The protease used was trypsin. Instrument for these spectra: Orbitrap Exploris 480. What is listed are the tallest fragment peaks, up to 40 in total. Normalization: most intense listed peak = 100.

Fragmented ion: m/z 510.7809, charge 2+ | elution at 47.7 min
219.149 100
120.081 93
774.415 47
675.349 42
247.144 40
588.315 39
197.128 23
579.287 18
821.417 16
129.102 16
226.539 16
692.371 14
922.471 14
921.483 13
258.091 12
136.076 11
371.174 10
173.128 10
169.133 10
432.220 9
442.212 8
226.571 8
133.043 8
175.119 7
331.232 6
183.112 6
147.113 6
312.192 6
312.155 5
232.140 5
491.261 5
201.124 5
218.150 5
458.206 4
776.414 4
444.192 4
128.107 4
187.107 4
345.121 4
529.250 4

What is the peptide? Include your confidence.
VFVSPC[+57.0215]IAK
Confidence in the match: almost certain, 99%
Competing matches: nothing close

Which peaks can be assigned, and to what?
120.081 imm. F | 129.102 y1-H2O | 133.043 imm. C(cam) | 147.113 y1 | 187.107 internal-VS | 201.124 y2-NH3 | 218.150 y2 | 219.149 a2 | 247.144 b2 | 258.091 internal-PC[+57.0215] | 331.232 y3 | 345.121 internal-SPC[+57.0215] | 371.174 internal-PC[+57.0215]I | 442.212 internal-PC[+57.0215]IA | 444.192 internal-VSPC[+57.0215] | 458.206 internal-SPC[+57.0215]I | 491.261 y4 | 588.315 y5 | 675.349 y6 | 774.415 y7 | 921.483 y8
Probable co-eluting peptide: VTELFAEGR (2+, m/z 511.27): 175.119 y1 | 232.140 y2 | 432.220 y4 | 579.287 y5 | 692.371 y6 | 821.417 y7